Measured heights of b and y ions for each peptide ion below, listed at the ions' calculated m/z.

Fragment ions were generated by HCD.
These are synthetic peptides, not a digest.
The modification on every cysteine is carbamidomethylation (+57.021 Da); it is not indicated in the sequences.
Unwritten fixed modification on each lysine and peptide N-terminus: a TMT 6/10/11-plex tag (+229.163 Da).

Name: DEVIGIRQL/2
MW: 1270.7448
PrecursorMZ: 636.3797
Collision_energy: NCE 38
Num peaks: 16
132.102 5 y1
260.160 14 y2
345.197 64 b1
416.262 11 y3
474.240 61 b2
506.803 100 b7^2
529.346 4 y4
570.832 23 b8^2
573.308 75 b3
586.367 27 y5
686.392 47 b4
699.451 19 y6
743.414 75 b5
798.520 23 y7
856.498 25 b6
927.562 38 y8

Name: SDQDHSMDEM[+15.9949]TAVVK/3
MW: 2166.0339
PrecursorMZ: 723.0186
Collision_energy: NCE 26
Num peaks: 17
376.276 71 y1
406.690 29 b5^2
450.206 29 b6^2
475.344 100 y2
573.240 57 b8^2
574.413 86 y3
637.761 57 b9^2
645.450 57 y4
675.315 14 b4
711.279 57 b10^2
746.497 57 y5
761.803 43 b11^2
797.322 71 b12^2
812.374 14 b5
846.856 57 b13^2
893.533 14 y6
896.390 14 b14^2

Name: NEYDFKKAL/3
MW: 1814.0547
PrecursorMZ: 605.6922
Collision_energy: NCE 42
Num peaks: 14
132.102 2 y1
344.213 46 b1
459.331 8 y4^2
473.256 62 b2
532.865 91 y5^2
560.397 35 y3
590.379 7 y6^2
628.340 16 b6^2
636.319 19 b3
671.910 18 y7^2
736.432 14 y8^2
751.346 100 b4
806.969 3 b7^2
898.414 12 b5